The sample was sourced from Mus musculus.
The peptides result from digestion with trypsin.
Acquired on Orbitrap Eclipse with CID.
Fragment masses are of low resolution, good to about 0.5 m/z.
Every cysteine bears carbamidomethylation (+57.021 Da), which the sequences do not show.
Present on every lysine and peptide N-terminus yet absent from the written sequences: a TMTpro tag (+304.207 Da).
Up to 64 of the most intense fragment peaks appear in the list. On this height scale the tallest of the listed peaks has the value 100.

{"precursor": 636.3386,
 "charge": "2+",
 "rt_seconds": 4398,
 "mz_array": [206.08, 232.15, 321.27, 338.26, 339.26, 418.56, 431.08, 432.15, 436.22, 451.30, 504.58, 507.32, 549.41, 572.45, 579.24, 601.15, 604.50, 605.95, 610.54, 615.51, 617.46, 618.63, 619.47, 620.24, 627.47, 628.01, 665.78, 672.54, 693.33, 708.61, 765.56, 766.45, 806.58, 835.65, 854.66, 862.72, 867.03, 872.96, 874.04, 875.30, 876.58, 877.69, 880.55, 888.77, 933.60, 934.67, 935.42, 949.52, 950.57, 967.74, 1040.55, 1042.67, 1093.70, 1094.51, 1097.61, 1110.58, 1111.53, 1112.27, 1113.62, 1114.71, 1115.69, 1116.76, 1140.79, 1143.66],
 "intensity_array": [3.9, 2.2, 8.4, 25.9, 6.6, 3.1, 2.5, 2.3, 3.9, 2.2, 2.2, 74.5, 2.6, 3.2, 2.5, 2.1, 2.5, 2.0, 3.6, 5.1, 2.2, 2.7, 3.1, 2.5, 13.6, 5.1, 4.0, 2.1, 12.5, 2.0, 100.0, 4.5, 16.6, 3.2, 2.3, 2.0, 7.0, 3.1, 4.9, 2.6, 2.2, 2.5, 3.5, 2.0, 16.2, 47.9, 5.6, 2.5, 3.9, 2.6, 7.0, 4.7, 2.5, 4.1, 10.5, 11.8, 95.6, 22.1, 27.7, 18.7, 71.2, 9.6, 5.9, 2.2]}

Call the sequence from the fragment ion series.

The 2+ precursor at m/z 636.3386 corresponds to a neutral mass of 1270.663 Da.

In the y series, reading runs from the C-terminus and begins at water plus a proton (19.018):
y2 338.26: +319.24 = maybe R + Y; order not shown
y? 765.56: +427.30 = a gap that this step does not resolve
y? 880.55: +114.99 = D
Final y -> MH+: 391.12 = S with the terminal +304.21

b series, N-terminal end first, starting from the mass of a proton (1.007):
b2 507.32: +506.31 = maybe A + M, or D + S, or T + T, after taking off the terminal +304.21; order not shown
b3 693.33: +186.01 = W
b4 806.58: +113.25 = L/I
b5 934.67: +128.09 = Q
b6 1097.61: +162.94 = Y
Going from the last b ion to the whole peptide (MH+ minus water): 156.05 = R

The peptide comes out as SDWLQYR, calculated mass 1270.663 Da. The steps do not tell L from I, so the letters chosen there are not shown by the ladders.

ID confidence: confident
Peak labels: [(338.26, "y2"), (765.56, "y5"), (880.55, "y6"), (507.32, "b2"), (693.33, "b3"), (806.58, "b4"), (934.67, "b5"), (1097.61, "b6"), (321.27, "y2-NH3"), (627.47, "precursor-H2O++"), (766.45, "y5 13C")]